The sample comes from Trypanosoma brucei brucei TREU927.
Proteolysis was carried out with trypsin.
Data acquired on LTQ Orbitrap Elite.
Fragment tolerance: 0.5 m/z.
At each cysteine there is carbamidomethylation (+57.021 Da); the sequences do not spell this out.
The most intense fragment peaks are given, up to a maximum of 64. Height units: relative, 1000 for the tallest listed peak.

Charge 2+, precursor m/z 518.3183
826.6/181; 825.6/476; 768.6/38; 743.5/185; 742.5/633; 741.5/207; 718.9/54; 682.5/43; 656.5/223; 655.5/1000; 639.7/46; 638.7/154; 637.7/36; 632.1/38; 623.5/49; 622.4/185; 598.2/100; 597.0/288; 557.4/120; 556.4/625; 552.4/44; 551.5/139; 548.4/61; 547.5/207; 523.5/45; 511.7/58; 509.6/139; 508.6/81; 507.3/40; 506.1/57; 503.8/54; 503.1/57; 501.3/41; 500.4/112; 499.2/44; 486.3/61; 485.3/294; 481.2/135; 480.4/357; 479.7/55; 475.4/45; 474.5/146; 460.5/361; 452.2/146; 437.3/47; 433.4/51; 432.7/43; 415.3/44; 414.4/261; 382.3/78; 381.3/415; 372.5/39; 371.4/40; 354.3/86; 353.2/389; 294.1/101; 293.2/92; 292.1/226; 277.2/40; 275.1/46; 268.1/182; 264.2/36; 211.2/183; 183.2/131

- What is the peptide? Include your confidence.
  PLGIVAAPAAR
Certainty: confident, 99%

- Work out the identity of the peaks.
  655.5 is y7, 556.4 is y6, 825.6 is y9, 381.3 is b4, 480.4 is b5, 485.3 is y5, 414.4 is y4, 656.5 is y7 13C, 622.4 is b7, 211.2 is b2, 268.1 is b3, 826.6 is y9 13C, 509.6 is precursor-H2O^2, 551.5 is b6, 481.2 is b5 13C, 183.2 is a2, 557.4 is y6 13C, 382.3 is b4 13C, 486.3 is y5 13C, 623.5 is b7 13C, 415.3 is y4 13C, 552.4 is b6 13C, 768.6 is y8

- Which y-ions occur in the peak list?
  y4, y5, y6, y7, y8 and y9.